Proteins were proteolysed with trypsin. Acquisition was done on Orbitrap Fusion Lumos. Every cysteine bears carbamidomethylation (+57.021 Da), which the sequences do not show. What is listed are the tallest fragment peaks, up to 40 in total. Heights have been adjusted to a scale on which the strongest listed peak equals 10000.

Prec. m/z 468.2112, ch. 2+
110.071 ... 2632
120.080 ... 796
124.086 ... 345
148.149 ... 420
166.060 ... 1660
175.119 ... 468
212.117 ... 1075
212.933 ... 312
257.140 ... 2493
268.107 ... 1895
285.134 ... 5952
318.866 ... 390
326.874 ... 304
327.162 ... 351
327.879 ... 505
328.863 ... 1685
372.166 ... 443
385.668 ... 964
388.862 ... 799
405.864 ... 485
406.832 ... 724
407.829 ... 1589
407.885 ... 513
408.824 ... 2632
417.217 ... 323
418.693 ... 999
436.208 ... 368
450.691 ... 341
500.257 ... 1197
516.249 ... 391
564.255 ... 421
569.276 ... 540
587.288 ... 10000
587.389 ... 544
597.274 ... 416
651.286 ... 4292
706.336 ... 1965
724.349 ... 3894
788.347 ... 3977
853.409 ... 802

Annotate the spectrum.
175.119 [y1 +R]; 417.217 [y3 +NQ]; 564.255 [y4 +M[Oxidation]]; 651.286 [y5 +S]; 788.347 [y6 +H]; 285.134 [b2 +FH]; 372.166 [b3 +S]; 500.257 [y4-CH4SO]; 587.288 [y5-CH4SO]; 724.349 [y6-CH4SO]; 385.668 [y6-H2O++]; 257.140 [a2]; 436.208 [precursor-CH4SO++]; 110.071 [Imm-H]; 120.080 [Imm-F]

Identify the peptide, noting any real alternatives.
FHSM[Oxidation]NQR (0.99)

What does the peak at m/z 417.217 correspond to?
The ion at m/z 417.217 is y3, corresponding to the last 3 residues (NQR), charge 1+.

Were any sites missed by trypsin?
It has none.

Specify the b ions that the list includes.
b2 and b3.

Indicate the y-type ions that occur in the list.
y1, y3, y4, y5 and y6.